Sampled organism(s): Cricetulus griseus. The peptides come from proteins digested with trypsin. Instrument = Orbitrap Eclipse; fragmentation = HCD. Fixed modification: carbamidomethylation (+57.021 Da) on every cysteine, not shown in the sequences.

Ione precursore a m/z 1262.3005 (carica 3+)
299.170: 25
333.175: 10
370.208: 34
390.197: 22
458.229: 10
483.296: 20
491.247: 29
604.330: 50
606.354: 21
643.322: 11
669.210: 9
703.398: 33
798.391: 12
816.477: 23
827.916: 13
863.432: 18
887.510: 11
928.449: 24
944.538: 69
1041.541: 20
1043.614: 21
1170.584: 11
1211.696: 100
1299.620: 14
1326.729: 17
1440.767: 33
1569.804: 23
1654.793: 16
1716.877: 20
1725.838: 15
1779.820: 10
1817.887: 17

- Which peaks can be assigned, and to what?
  {"y3+": 333.175, "y4+": 390.197, "y5+": 491.247, "y6+": 604.330, "y7+": 703.398, "y8+": 816.477, "y9+": 887.510, "y10+": 944.538, "y11+": 1043.614, "y13+": 1211.696, "y13++": 606.354, "y14+": 1326.729, "y15+": 1440.767, "y16+": 1569.804, "y17+": 1716.877, "b3+": 299.170, "b4+": 370.208, "b5+": 483.296, "b6+": 643.322, "b9+": 928.449, "b10+": 1041.541, "b11+": 1170.584, "b12+": 1299.620, "b15+": 1654.793, "b16+": 1725.838}

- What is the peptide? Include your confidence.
  ALNALCN[Deamidated]GLIEELNQALETFENDPAVGAIVLTGGEK
Confidence: fairly confident, 95%
Lower-ranked matches: none close

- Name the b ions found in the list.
  b3, b4, b5, b6, b9, b10, b11, b12, b15 and b16.

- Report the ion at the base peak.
  m/z: 1211.696 | Ion: y13+ | Description: the last 13 residues (PAVGAIVLTGGEK), charge 1+